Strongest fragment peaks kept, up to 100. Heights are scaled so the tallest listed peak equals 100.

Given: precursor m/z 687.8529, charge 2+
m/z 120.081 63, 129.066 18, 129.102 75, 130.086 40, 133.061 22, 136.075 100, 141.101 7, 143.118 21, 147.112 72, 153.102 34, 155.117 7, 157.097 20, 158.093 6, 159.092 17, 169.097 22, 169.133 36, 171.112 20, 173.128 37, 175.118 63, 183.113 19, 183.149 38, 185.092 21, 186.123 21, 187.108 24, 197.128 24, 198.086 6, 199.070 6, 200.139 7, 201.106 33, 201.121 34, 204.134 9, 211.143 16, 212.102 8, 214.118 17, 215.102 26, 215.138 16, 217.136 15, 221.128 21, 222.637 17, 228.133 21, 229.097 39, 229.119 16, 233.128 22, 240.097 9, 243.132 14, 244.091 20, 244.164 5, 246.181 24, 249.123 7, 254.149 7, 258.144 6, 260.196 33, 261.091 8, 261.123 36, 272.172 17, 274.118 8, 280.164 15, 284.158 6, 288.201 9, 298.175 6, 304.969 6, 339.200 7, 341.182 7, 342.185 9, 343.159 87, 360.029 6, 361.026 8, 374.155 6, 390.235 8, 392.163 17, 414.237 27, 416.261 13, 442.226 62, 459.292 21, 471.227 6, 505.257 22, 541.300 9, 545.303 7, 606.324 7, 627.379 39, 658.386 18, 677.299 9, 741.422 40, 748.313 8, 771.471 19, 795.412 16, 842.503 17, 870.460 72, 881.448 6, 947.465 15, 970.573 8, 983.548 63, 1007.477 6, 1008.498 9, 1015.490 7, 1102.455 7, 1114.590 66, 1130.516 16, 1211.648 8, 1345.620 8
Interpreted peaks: 175.118 y1 +R; 288.201 y2 +L; 627.379 y5 +PEI; 741.422 y6 +N; 870.460 y7 +E; 983.548 y8 +L; 1114.590 y9 +M; 1211.648 y10 +P; 606.324 y10 2+; 261.123 b2 +YP; 392.163 b3 +M; 158.093 y1-NH3; 374.155 b3-H2O; 233.128 a2; 342.185 PML internal; 471.227 PMLE internal; 136.075 immonium Y
Proposed sequence: YPMLENPEILR (very strong)
Modified residues: none
Molecular formula: C62H99N15O18S
Share of listed intensity explained: 26%
Bond coverage: 8 of 10
Species: Mus musculus

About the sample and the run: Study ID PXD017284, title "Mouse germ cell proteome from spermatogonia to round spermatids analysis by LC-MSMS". Taxon: Mus musculus. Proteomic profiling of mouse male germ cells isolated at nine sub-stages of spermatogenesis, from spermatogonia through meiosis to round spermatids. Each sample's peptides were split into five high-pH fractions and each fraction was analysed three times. Conditions of this sample: material: male germ cells; fraction: fraction 2. Proteolysis: trypsin. Acquired on Q Exactive HF with HCD.